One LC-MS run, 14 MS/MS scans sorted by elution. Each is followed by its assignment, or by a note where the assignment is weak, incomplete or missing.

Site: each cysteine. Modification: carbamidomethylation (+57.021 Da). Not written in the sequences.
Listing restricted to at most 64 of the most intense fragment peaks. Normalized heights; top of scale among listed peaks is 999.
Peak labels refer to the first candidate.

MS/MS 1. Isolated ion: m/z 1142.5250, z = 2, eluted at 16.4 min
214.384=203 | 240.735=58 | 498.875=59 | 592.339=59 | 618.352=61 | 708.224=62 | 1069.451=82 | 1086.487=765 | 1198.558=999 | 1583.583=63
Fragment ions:
* 1198.558 = y10
* 1086.487 = b9
* 1069.451 = b9-NH3
Plausible peptides:
1) QHCFQNGTLHAPPLYNHYS (confidence 60%)
2) other (confidence 40%)
Measured neutral mass: 2283.035 Da

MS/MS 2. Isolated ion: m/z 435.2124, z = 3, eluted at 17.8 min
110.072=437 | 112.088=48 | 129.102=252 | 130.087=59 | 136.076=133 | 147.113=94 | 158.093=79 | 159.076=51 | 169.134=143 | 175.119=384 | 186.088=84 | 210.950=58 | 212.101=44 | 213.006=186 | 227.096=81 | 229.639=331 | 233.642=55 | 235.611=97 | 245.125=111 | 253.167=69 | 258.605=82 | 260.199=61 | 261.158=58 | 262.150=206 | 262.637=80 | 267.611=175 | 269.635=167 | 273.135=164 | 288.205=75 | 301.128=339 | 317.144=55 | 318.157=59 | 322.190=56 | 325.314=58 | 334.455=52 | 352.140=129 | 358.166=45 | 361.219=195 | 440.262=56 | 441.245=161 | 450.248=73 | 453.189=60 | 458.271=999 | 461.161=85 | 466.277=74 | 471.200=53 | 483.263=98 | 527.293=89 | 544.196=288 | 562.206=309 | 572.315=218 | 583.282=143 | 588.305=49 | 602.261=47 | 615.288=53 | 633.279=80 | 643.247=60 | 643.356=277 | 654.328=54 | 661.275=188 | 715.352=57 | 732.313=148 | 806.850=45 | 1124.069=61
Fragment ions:
* 175.119 = y1
* 262.150 = y2
* 361.219 = y3
* 458.271 = y4
* 229.639 = y4++
* 572.315 = y5
* 643.356 = y6
* 301.128 = b2
* 461.161 = b3
* 562.206 = b4
* 661.275 = b5
* 732.313 = b6
* 158.093 = y1-NH3
* 245.125 = y2-NH3
* 440.262 = y4-H2O
* 441.245 = y4-NH3
* 544.196 = b4-H2O
* 273.135 = a2
* 633.279 = a5
* 186.088 = internal AN
* 212.101 = internal NP
* 110.072 = Imm-H
* 112.088 = Imm-R-NH3
* 136.076 = Imm-Y
Plausible peptides:
1) HYCTVANPVSR (confidence 99%)
Intensity explained: 62% | Taxon: Homo sapiens | Measured neutral mass: 1302.615 Da

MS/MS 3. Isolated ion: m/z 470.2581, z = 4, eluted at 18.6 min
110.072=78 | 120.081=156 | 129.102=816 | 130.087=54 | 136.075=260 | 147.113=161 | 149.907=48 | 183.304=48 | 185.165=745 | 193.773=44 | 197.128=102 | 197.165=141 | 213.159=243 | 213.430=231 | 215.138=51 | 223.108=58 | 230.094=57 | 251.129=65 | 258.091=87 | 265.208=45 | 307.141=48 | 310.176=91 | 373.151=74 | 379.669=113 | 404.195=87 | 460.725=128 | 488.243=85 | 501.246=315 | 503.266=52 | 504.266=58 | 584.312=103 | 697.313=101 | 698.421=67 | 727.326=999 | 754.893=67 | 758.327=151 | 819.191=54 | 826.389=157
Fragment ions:
* 147.113 = y1
* 307.141 = y2
* 404.195 = y3
* 501.246 = y4
* 251.129 = y4++
* 758.327 = y6
* 379.669 = y6++
* 503.266 = y13+++
* 129.102 = y1-H2O
* 130.087 = y1-NH3
Plausible peptides:
1) KIEPRGPTIKPCPPCK (confidence 90%)
Intensity explained: 30% | Measured neutral mass: 1877.003 Da

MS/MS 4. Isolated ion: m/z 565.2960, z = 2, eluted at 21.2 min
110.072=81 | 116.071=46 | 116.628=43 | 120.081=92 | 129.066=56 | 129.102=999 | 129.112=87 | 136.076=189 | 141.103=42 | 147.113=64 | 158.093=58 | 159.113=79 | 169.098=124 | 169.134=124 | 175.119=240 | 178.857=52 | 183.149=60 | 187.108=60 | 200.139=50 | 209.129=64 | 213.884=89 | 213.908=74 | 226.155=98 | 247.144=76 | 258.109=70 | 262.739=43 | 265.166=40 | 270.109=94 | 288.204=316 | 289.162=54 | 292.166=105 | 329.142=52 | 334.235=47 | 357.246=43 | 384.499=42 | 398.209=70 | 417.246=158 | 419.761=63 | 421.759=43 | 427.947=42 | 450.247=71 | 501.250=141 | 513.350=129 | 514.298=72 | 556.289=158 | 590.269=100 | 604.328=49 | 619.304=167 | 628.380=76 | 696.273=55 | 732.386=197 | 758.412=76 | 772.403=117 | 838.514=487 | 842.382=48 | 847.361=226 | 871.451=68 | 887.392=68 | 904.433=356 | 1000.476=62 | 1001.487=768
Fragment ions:
* 175.119 = y1
* 288.204 = y2
* 417.246 = y3
* 619.304 = y5
* 732.386 = y6
* 904.433 = y8
* 1001.487 = y9
* 501.250 = y9++
* 226.155 = b2
* 398.209 = b4
* 842.382 = b8
* 158.093 = y1-NH3
* 209.129 = b2-NH3
* 265.166 = b3-H2O
* 247.144 = b5-H2O++
* 556.289 = prec-H2O++
* 270.109 = internal PGD
* 129.112 = Imm-R
Plausible peptides:
1) KPGDLSDELR (confidence 99%)
Intensity explained: 41% | Taxon: Homo sapiens | Measured neutral mass: 1128.577 Da

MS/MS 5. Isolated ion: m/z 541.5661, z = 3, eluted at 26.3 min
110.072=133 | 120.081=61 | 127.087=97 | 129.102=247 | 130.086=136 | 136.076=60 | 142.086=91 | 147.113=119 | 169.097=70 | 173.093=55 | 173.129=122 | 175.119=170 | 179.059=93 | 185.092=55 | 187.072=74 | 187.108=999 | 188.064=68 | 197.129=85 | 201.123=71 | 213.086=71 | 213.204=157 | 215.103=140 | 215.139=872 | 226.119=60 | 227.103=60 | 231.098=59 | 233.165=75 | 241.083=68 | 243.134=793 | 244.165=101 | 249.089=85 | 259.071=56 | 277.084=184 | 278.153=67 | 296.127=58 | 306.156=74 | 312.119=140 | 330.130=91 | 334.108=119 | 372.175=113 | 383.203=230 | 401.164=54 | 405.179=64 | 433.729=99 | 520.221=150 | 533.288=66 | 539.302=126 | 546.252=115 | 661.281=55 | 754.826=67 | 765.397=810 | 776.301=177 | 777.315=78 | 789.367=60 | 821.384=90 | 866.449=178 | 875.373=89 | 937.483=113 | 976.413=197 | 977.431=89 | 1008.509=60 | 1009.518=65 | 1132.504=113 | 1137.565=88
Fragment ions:
* 147.113 = y1
* 278.153 = y2
* 546.252 = y4
* 661.281 = y5
* 776.301 = y6
* 875.373 = y7
* 976.413 = y8
* 1132.504 = y10
* 215.103 = b2
* 129.102 = y1-H2O
* 130.086 = y1-NH3
* 187.108 = a2
* 330.130 = internal VDD
* 334.108 = internal M(+15.99)EG
* 110.072 = Imm-H
Plausible peptides:
1) DVM(+15.99)EGVTVDDHMMK (confidence 99%)
Intensity explained: 30% | Taxon: Homo sapiens | Measured neutral mass: 1621.676 Da
Probable second peptide in the scan: LELEEAATPEGHAVR [z=3] - y1 175.119, b2 243.134, y5 539.302, y7 765.397, y8 866.449, y9 937.483, y11 1137.565

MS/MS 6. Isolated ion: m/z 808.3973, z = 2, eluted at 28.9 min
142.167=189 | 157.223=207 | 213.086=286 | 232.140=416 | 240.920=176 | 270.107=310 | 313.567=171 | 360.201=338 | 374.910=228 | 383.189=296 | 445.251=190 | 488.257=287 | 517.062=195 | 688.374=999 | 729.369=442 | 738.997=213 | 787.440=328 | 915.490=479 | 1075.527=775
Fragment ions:
* 232.140 = y2
* 360.201 = y3
* 488.257 = y4
* 688.374 = y6
* 787.440 = y7
* 915.490 = y8
* 1075.527 = y9
* 729.369 = y13++
* 213.086 = internal PD
* 270.107 = internal PDG
* 383.189 = internal PDGL
Plausible peptides:
1) ASPDGLCQVSLQQGR (confidence 99%)
Intensity explained: 76% | Taxon: Homo sapiens | Measured neutral mass: 1614.780 Da

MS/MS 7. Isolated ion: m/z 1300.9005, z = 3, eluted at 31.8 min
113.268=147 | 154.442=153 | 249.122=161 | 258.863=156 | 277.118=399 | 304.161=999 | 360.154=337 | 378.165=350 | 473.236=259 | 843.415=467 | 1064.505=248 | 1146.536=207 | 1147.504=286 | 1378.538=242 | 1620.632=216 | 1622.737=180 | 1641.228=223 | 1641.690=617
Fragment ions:
* 304.161 = y2
* 843.415 = y7
* 1146.536 = y10
* 277.118 = b2
* 378.165 = b3
* 360.154 = b3-H2O
* 473.236 = b4-H2O
* 249.122 = a2
Plausible peptides:
1) FETLEPEVSHEETEHSYHVEETDSSEPVVEDER (confidence 60%)
2) other (confidence 40%)
Measured neutral mass: 3899.680 Da

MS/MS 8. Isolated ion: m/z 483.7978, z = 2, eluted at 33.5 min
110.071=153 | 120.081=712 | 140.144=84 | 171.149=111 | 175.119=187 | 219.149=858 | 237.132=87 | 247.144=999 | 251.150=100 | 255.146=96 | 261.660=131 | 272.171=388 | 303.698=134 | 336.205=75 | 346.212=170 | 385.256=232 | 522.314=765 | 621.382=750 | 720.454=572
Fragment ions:
* 175.119 = y1
* 272.171 = y2
* 385.256 = y3
* 522.314 = y4
* 261.660 = y4++
* 621.382 = y5
* 720.454 = y6
* 247.144 = b2
* 346.212 = b3
* 255.146 = y2-NH3
* 219.149 = a2
* 237.132 = internal VH
* 251.150 = internal HI
* 336.205 = internal VVH
* 110.071 = Imm-H
* 120.081 = Imm-F
Plausible peptides:
1) VFVVHIPR (confidence 99%)
Intensity explained: 95% | Taxon: Homo sapiens | Measured neutral mass: 965.581 Da

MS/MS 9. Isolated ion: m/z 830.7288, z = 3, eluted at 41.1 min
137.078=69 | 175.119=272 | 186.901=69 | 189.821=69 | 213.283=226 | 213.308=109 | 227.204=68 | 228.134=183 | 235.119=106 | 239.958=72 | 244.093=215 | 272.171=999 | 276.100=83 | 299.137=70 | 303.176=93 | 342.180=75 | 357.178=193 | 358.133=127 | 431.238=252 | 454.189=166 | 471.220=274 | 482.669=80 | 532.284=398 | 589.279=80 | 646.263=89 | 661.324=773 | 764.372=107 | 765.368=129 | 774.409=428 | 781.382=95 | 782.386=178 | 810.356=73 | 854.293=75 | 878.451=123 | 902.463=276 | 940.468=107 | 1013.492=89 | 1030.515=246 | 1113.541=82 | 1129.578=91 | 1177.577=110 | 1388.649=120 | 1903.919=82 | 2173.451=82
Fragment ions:
* 175.119 = y1
* 303.176 = y2
* 431.238 = y3
* 532.284 = y4
* 661.324 = y5
* 774.409 = y6
* 902.463 = y7
* 1030.515 = y8
* 1177.577 = y9
* 589.279 = y9++
* 228.134 = b2
* 342.180 = b3
* 471.220 = b4
* 940.468 = b8
* 1013.492 = y8-NH3
* 454.189 = b4-NH3
* 810.356 = b7-NH3
* 244.093 = internal NE
* 276.100 = internal QM(+15.99)
* 357.178 = internal NEI
* 358.133 = internal NNE
Plausible peptides:
1) INNEIDQLMNQM(+15.99)QQIETQQR (confidence 90%)
2) INNEIDQLM(+15.99)NQMQQIETQQR (confidence 5%)
Intensity explained: 59% | Taxon: Homo sapiens | Measured neutral mass: 2489.165 Da

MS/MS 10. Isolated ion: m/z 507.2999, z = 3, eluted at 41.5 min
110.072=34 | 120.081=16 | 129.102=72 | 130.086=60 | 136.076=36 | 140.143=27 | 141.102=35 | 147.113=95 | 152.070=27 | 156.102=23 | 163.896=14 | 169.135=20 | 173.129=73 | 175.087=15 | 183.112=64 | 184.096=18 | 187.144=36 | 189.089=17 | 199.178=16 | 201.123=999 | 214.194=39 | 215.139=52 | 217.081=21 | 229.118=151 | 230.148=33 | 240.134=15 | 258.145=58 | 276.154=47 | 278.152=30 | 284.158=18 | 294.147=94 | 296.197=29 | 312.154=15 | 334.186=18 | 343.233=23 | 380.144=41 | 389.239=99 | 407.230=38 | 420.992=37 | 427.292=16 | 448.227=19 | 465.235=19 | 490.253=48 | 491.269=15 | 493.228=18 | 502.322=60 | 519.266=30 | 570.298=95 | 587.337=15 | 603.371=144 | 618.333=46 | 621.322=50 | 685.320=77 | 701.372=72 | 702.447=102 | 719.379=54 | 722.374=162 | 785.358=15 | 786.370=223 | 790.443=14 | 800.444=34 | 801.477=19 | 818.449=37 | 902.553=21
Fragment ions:
* 147.113 = y1
* 187.144 = y3++
* 702.447 = y6
* 902.553 = y8
* 201.123 = b2
* 618.333 = b6
* 719.379 = b7
* 818.449 = b8
* 129.102 = y1-H2O
* 130.086 = y1-NH3
* 183.112 = b2-H2O
* 701.372 = b7-H2O
* 800.444 = b8-H2O
* 173.129 = a2
* 229.118 = internal EV
* 240.134 = internal GTV-H2O
* 258.145 = internal GTV
* 120.081 = Imm-F
Plausible peptides:
1) TVRFGGTVTEVLLK (confidence 90%)
Intensity explained: 51% | Taxon: Homo sapiens | Measured neutral mass: 1518.878 Da

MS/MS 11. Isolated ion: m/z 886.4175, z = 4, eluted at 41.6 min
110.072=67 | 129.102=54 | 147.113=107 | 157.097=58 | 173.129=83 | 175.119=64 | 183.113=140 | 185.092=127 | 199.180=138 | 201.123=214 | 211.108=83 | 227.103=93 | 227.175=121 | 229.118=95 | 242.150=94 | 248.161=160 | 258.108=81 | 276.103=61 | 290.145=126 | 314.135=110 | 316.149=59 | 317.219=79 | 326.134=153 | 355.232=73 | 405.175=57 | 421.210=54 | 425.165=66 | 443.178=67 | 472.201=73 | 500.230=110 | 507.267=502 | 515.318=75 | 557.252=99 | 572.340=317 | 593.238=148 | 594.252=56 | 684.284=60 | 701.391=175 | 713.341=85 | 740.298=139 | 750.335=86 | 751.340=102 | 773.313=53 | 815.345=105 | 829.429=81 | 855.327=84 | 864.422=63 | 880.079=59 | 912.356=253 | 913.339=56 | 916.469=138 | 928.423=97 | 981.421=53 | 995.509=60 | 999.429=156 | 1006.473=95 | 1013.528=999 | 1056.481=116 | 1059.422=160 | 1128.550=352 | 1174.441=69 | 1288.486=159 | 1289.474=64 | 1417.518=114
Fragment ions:
* 147.113 = y1
* 317.219 = y3
* 515.318 = y5
* 572.340 = y6
* 701.391 = y7
* 916.469 = y9
* 1013.528 = y10
* 507.267 = y10++
* 1128.550 = y11
* 1006.473 = y20++
* 229.118 = b2
* 815.345 = b8
* 928.423 = b9
* 1056.481 = b10
* 129.102 = y1-H2O
* 995.509 = y10-H2O
* 211.108 = b2-H2O
* 326.134 = b3-H2O
* 201.123 = a2
* 316.149 = a3
* 157.097 = internal PS-CO
* 185.092 = internal PS
* 227.103 = internal PE
* 242.150 = internal LQ
* 258.108 = internal QE
* 276.103 = internal QM(+15.99)
* 314.135 = internal PES
* 443.178 = internal PESE
* 472.201 = internal PSTGE
Plausible peptides:
1) EVDPSTGELQSLQM(+15.99)PESEGPSSLDPSQEGPTGLK (confidence 90%)
Intensity explained: 57% | Taxon: Homo sapiens | Measured neutral mass: 3541.641 Da

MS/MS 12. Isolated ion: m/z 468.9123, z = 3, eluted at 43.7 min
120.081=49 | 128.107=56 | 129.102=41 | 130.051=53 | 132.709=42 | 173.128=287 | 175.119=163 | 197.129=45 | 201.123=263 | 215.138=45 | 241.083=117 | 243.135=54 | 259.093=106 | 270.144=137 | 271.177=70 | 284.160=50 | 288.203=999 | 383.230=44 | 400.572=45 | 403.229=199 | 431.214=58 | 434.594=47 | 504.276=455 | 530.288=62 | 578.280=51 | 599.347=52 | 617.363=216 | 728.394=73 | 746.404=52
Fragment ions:
* 175.119 = y1
* 288.203 = y2
* 403.229 = y3
* 504.276 = y4
* 617.363 = y5
* 746.404 = y6
* 201.123 = b2
* 530.288 = b5
* 271.177 = y2-NH3
* 599.347 = y5-H2O
* 728.394 = y6-H2O
* 270.144 = b3-H2O
* 383.230 = b4-H2O
* 173.128 = a2
* 197.129 = internal LT-H2O
* 215.138 = internal LT
* 241.083 = internal EE-H2O
* 243.135 = internal LE
* 259.093 = internal EE
* 431.214 = internal TSLE
Plausible peptides:
1) VTSLEEELTDLR (confidence 99%)
Intensity explained: 89% | Taxon: Homo sapiens | Measured neutral mass: 1403.715 Da

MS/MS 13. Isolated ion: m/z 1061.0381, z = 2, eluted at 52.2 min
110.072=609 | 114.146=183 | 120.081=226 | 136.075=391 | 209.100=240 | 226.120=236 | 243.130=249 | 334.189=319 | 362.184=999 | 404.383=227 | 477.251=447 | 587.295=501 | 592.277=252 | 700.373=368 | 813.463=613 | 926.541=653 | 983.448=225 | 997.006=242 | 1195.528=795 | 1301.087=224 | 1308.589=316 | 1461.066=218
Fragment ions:
* 477.251 = y4
* 592.277 = y5
* 983.448 = y8
* 1195.528 = y10
* 1308.589 = y11
* 362.184 = b3
* 587.295 = b5
* 700.373 = b6
* 813.463 = b7
* 926.541 = b8
* 997.006 = y17-NH3++
* 334.189 = a3
* 226.120 = internal PQ
* 110.072 = Imm-H
* 136.075 = Imm-Y
Plausible peptides:
1) (-17.03)-QLHPQLLLPDDYLDCLGK (confidence 90%)
Intensity explained: 82% | Taxon: Homo sapiens | Measured neutral mass: 2120.062 Da

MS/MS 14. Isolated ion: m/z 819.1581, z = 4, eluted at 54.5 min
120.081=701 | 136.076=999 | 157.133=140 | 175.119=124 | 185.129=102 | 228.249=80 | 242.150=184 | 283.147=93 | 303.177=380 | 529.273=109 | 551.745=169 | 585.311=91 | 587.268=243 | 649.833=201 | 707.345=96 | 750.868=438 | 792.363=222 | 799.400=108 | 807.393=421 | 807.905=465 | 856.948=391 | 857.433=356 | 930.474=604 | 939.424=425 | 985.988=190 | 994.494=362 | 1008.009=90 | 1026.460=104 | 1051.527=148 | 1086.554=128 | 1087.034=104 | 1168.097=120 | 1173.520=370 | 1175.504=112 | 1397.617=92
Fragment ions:
* 175.119 = y1
* 303.177 = y2
* 529.273 = y4
* 585.311 = y9++
* 649.833 = y10++
* 707.345 = y11++
* 750.868 = y12++
* 807.393 = y13++
* 856.948 = y14++
* 930.474 = y15++
* 994.494 = y16++
* 1086.554 = y18++
* 1168.097 = y19++
* 792.363 = b8
* 939.424 = b9
* 551.745 = b10++
* 1173.520 = b11
* 587.268 = b11++
* 985.988 = y16-NH3++
* 157.133 = internal AI-CO
* 185.129 = internal AI
* 242.150 = internal IQ
* 120.081 = Imm-F
* 136.076 = Imm-Y
Plausible peptides:
1) NGSGKSNFFYAIQFVLSDEFSHLRPEQR (confidence 99%)
Intensity explained: 80% | Taxon: Homo sapiens | Measured neutral mass: 3272.603 Da

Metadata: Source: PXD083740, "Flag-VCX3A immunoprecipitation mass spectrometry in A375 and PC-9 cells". Taxon: Homo sapiens. Nuclear extracts by sequential fractionation, anti-Flag immunoprecipitation with Protein A/G beads, acid elution, trypsin digestion; label-free DDA LC-MS/MS on Q Exactive HF Orbitrap. Sample details: material: nuclear extract; genotype: doxycycline-inducible 3xFlag-VCX3A; extract: anti-Flag immunoprecipitate. Protease: trypsin. Fragmentation was carried out by HCD, with Q Exactive HF as the instrument.